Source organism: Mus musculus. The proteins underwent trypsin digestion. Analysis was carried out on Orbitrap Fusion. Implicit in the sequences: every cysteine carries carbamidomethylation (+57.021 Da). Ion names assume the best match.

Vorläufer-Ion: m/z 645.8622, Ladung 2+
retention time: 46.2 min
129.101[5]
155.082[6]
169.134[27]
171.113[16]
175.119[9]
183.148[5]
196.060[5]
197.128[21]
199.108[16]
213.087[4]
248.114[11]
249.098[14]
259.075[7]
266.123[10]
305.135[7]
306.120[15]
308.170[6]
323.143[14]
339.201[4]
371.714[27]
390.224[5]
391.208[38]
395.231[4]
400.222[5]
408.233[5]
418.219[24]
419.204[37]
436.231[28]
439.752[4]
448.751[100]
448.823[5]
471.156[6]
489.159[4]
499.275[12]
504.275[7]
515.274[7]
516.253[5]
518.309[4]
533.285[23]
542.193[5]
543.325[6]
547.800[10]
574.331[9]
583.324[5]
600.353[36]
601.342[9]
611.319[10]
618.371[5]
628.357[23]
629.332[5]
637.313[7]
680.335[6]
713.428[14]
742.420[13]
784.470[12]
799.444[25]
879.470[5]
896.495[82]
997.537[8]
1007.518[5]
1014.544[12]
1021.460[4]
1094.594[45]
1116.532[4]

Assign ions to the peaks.
internal PG: 155.082
a2+: 169.134
internal PT-CO: 171.113
y1+: 175.119
b2+: 197.128
internal PT: 199.108
y7++: 371.714
b4+: 395.231
y8++: 400.222
y9++: 448.751
y10++: 499.275
y11++: 547.800
y5+: 574.331
y7+: 742.420
y8+: 799.444
y9-NH3+: 879.470
y9+: 896.495
y10+: 997.537
y11+: 1094.594

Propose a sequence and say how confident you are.
PVPTPGPASAQLR
Est. probability: 99%

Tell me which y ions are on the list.
y1, y5, y7, y8, y9, y10 and y11.

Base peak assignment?
Peak m/z 448.751 -> y9++: the last 9 residues (PGPASAQLR), charge 2+.